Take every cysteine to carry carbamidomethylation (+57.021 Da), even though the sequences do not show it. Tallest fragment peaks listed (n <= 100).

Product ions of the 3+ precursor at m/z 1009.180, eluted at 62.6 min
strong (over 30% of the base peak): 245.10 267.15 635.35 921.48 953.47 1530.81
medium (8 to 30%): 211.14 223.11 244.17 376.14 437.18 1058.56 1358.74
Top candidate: SYWLSTTAPLPM[Oxidation]MPVAEEEIKPYISR
Certainty: 30%
Other contenders: SYWLSTTAPLPMM[Oxidation]PVAEEEIKPYISR (30%); another sequence or form (40%)
The fragments leave the site open.
Measured neutral mass: 3024.518 Da
Fragment matches, taking the likeliest candidate: 211.14 -> int(PL), 223.11 -> a(2), 245.10 -> int(PM[Oxidation]), 376.14 -> int(PM[Oxidation]M), 437.18 -> b(3), 635.35 -> y(5), 921.48 -> y(16)-64^2, 953.47 -> y(16)^2, 1058.56 -> y(18)^2, 1530.81 -> y(13)

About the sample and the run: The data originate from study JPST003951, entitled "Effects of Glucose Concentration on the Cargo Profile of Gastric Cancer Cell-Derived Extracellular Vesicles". The sample was obtained from Mus musculus. Recorded for this sample: strain: GAN-KP gastric cancer cells; material: extracellular vesicles from conditioned medium. The digestion used trypsin. Instrument for these spectra: Q Exactive.